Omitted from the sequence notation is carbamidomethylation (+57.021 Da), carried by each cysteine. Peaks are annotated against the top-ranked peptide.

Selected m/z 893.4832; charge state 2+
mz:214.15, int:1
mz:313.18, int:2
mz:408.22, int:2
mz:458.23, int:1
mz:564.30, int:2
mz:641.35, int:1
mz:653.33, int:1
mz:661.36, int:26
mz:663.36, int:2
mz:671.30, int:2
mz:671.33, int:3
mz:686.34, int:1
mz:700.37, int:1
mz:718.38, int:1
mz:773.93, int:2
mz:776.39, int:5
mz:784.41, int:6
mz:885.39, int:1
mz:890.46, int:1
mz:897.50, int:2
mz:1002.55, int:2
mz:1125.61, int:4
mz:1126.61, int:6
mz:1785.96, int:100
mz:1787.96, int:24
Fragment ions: 408.22 is y4, 564.30 is y6, 661.36 is y7, 776.39 is y8, 1002.55 is y10, 313.18 is b4, 671.33 is b7, 784.41 is b8, 897.50 is b9, 1125.61 is b11, 718.38 is b15²⁺, 1785.96 is precursor, 458.23 is PGVGF internal
Proposed peptide: AGIADDKIILDPGVGFGK
Conf.: 99%
Mass error: -8.6 ppm
Explained intensity: 78%
Bonds covered: 9 of 17
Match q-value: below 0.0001

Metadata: Protease: trypsin.